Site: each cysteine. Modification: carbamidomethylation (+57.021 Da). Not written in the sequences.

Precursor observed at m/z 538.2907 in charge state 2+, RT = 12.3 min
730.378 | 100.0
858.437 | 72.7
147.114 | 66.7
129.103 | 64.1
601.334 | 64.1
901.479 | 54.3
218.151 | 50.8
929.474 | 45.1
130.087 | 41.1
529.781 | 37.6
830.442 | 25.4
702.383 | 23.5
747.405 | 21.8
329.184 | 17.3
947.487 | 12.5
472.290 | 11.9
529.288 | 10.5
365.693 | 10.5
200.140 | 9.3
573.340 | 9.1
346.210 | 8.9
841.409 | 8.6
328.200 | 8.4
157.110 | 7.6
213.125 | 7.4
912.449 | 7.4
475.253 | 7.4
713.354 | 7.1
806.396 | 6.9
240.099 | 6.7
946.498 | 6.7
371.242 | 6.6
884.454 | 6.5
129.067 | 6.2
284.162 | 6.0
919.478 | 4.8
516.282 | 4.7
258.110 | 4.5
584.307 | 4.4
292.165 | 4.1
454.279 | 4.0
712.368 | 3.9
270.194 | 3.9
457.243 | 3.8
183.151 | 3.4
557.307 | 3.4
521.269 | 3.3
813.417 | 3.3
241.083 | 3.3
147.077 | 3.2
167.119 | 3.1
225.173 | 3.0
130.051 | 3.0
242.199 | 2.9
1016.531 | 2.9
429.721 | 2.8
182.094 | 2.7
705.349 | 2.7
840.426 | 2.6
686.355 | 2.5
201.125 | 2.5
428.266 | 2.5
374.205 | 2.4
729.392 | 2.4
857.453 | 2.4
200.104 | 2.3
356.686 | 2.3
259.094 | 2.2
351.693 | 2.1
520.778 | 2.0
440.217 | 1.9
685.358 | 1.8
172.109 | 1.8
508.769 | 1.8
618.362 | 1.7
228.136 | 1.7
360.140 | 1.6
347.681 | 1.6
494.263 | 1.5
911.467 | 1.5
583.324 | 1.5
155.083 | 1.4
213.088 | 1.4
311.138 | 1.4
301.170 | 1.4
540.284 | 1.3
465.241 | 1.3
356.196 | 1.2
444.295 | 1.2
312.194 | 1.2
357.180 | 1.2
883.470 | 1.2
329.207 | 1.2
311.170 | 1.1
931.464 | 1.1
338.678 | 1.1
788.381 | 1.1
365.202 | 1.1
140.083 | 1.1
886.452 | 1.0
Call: RITTEEQAK 99%
Modifications: none; Monoisotopic mass: 1074.5669 Da; Bond coverage: 8 of 8; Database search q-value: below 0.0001; From protein: Uncharacterized abhydrolase domain-containing protein DDB_G0269086-like (LOC113499605, A0A7E5W617); Location: 500-508
Peaks accounted for: {"y1-H2O": 129.103, "y1-NH3": 130.087, "y1": 147.114, "int QA-CO": 172.109, "int QA": 200.104, "y2-H2O": 200.140, "y2-NH3": 201.125, "y2": 218.151, "b4-NH3²⁺": 228.136, "int EQ-H2O": 240.099, "int EE-H2O": 241.083, "a2": 242.199, "int EQ": 258.110, "int EE": 259.094, "b2": 270.194, "b5-H2O²⁺": 292.165, "b5²⁺": 301.170, "y3-H2O": 328.200, "y3-NH3": 329.184, "y3": 346.210, "b6-H2O²⁺": 356.686, "b6-NH3²⁺": 357.180, "int TEE": 360.140, "b6²⁺": 365.693, "b3": 371.242, "b7²⁺": 429.721, "a4": 444.295, "b4-H2O": 454.279, "y4-H2O": 457.243, "b8²⁺": 465.241, "b4": 472.290, "y4": 475.253, "parent-H2O²⁺": 529.288, "parent-NH3²⁺": 529.781, "a5": 573.340, "b5-H2O": 583.324, "b5-NH3": 584.307, "b5": 601.334, "a6": 702.383, "y6": 705.349, "b6-H2O": 712.368, "b6-NH3": 713.354, "b6": 730.378, "y7-H2O": 788.381, "y7": 806.396, "a7": 830.442, "b7-H2O": 840.426, "b7-NH3": 841.409, "b7": 858.437, "a8": 901.479, "b8-H2O": 911.467, "b8-NH3": 912.449, "y8": 919.478, "b8": 929.474}

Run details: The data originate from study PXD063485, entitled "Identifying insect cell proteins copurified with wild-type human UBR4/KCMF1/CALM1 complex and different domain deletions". Organism of origin: Trichoplusia ni. Digestion of the proteins employed trypsin. Precursors were fragmented using HCD; instrument: Orbitrap Exploris 480.